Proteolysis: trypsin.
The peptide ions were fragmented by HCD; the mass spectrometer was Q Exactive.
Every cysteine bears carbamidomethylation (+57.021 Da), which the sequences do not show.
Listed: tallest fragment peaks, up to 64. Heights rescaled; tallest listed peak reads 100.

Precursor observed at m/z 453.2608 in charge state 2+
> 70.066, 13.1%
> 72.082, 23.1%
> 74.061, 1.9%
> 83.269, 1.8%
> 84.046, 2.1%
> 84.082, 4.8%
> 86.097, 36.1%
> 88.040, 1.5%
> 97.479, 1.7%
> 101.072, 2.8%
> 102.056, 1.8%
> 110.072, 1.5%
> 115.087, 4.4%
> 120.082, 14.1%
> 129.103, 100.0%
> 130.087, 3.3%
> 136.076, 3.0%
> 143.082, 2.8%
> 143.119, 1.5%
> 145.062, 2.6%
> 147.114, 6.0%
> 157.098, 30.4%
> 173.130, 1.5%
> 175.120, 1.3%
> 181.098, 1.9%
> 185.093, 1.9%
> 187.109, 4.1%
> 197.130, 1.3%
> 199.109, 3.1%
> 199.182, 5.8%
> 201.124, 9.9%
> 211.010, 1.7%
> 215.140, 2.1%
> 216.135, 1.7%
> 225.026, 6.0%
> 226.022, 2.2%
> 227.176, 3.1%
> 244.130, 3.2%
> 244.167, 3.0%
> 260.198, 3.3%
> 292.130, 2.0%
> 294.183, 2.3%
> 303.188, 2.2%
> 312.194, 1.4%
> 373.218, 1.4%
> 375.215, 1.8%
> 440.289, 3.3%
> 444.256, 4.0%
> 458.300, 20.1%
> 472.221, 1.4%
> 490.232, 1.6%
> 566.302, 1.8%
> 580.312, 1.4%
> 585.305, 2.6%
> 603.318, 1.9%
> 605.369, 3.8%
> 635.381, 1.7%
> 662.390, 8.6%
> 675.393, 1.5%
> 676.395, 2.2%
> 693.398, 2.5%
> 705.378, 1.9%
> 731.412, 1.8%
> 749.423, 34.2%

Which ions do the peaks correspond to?
147.114 y1 +K
260.198 y2 +I
458.300 y4 +PT
605.369 y5 +F
303.188 y5^2
662.390 y6 +G
749.423 y7 +S
375.215 y7^2
157.098 b2 +GV
244.130 b3 +S
130.087 y1-NH3
440.289 y4-H2O
294.183 y5-H2O^2
731.412 y7-H2O
129.103 a2
216.135 a3
444.256 prec-H2O^2
145.062 internal SG
181.098 internal PT-H2O
187.109 internal VS
197.130 internal TI-H2O
199.109 internal PT
215.140 internal TI
292.130 internal SGF
312.194 internal PTI
70.066 P immonium
72.082 V immonium
74.061 T immonium
84.082 K-NH3 immonium
86.097 L/I immonium
120.082 F immonium

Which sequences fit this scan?
- GVSGFPTIK (prob. 99%)

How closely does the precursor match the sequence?
Theoretical m/z 453.2582; mass error +5.8 ppm.

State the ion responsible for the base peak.
The m/z 129.103 peak is a2, meaning the first 2 residues (GV), charge 1+, minus CO.